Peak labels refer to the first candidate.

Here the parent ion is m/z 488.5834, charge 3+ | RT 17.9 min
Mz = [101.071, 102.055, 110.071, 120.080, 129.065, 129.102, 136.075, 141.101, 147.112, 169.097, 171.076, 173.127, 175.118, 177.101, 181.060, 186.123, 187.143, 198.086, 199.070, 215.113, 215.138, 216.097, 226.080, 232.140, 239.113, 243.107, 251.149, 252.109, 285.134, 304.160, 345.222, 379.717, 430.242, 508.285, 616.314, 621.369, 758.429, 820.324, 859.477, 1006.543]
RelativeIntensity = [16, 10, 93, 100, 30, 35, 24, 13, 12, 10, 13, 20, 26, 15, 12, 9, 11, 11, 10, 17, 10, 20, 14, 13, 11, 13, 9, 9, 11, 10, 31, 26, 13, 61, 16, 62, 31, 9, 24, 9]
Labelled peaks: -
Proposed peptides: no reliable match
Observed mass: 1462.728 Da

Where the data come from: Sample source (organism): Mus musculus. Digested with trypsin. How were the spectra acquired? On Q Exactive HF, using HCD.